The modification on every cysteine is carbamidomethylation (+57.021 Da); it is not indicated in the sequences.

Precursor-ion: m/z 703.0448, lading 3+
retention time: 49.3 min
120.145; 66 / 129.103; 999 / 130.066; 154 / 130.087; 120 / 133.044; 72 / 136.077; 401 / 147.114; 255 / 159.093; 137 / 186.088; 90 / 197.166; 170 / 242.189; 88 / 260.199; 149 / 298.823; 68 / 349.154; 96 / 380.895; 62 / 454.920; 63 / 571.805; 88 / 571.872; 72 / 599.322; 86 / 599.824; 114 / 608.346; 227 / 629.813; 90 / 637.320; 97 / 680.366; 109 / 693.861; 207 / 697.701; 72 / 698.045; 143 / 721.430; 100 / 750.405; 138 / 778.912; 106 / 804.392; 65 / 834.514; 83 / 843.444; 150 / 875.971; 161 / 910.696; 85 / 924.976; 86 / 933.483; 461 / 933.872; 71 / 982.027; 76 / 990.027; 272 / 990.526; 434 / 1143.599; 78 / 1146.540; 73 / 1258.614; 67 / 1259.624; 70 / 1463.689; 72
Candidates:
1) KLDSLERDNAMLIGQYIK (0.99)
Modifications: none; Chemical formula: C92H155N25O29S; Calculated monoisotopic mass: 2106.1143 Da; Error: -0.8 ppm; Intensity explained: 66%; Backbone bonds with an ion: 9 of 17; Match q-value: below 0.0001; Protein match: Rab GTPase-binding effector protein 1 isoform X1 (LOC113502180, A0A7E5WFD3); Species: Trichoplusia ni; Precursor neutral mass: 2106.113 Da; Stretches of unproven order: S4-M11, Q15-Y16
Explained peaks:
120.145; 66 <?> / 129.103; 999 <y1-H2O+> / 130.066; 154 <?> / 130.087; 120 <y1-NH3+> / 133.044; 72 <?> / 136.077; 401 <imm(Y)> / 147.114; 255 <y1+> / 159.093; 137 <?> / 186.088; 90 <int(NA)> / 197.166; 170 <?> / 242.189; 88 <b2+> / 260.199; 149 <y2+> / 298.823; 68 <?> / 349.154; 96 <int(GQY)> / 380.895; 62 <?> / 454.920; 63 <?> / 571.805; 88 <?> / 571.872; 72 <?> / 599.322; 86 <?> / 599.824; 114 <?> / 608.346; 227 <y5+> / 629.813; 90 <?> / 637.320; 97 <b11++> / 680.366; 109 <?> / 693.861; 207 <b12++> / 697.701; 72 <?> / 698.045; 143 <?> / 721.430; 100 <y6+> / 750.405; 138 <b13++> / 778.912; 106 <b14++> / 804.392; 65 <?> / 834.514; 83 <y7+> / 843.444; 150 <?> / 875.971; 161 <y15++> / 910.696; 85 <?> / 924.976; 86 <y16-NH3++> / 933.483; 461 <y16++> / 933.872; 71 <?> / 982.027; 76 <?> / 990.027; 272 <y17++> / 990.526; 434 <y17++ M+1> / 1143.599; 78 <?> / 1146.540; 73 <?> / 1258.614; 67 <?> / 1259.624; 70 <?> / 1463.689; 72 <?>

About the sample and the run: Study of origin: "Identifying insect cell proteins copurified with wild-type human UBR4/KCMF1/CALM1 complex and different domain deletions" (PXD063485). Species: Trichoplusia ni. Human UBR4/KCMF1/CALM1 E4 ubiquitin ligase complexes (wild type and deletions of the KCMF1 ZZ-DZB domain, the UBR4 BS2 domain or the UBR4 UBL domain) were purified from insect cells. LC-MS identified insect proteins that copurify with the complexes, looking for proteins lost on domain deletion. Digests with three proteases were used to map the native N-termini of the copurified proteins. Each run is a combined search result covering several complex variants. Complexes overexpressed in High Five cells, purified by HisTrap and size-exclusion chromatography; in-solution urea denaturation, DTT/IAA, digestion with trypsin, LysC or AspN (semi-specific N-terminal search); Orbitrap Exploris 480. Recorded for this sample: strain: High Five cells; material: purified recombinant human UBR4/KCMF1/CALM1 complex with copurified insect proteins; extract: HisTrap affinity and size-exclusion purification. enzyme=trypsin. The instrument was Orbitrap Exploris 480, and the fragmentation method was HCD.